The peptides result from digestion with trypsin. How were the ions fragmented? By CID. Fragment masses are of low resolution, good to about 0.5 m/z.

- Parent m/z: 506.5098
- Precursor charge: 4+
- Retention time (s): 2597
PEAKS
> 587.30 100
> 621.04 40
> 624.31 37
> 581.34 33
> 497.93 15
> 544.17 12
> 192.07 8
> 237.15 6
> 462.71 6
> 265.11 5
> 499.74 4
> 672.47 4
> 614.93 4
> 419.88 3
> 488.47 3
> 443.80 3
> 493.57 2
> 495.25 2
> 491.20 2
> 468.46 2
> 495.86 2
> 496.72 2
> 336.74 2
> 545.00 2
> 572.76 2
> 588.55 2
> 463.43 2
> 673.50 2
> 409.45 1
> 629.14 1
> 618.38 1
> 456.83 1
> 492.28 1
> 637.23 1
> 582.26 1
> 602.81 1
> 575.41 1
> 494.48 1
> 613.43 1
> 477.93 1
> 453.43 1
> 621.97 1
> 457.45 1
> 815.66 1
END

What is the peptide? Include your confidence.
YTEDEELNKTKPIWTR (99%)

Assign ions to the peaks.
672.47 y5+, 336.74 y5++, 419.88 y10+++, 544.17 y13+++, 587.30 y14+++, 621.04 y15+++, 265.11 b2+, 497.93 b8++, 491.20 b4-H2O+, 237.15 a2+, 673.50 y5+ iso1

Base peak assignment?
m/z 587.30 represents y14+++, namely the last 14 residues (EDEELNKTKPIWTR), charge 3+.

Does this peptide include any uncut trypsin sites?
missed=1; after K9.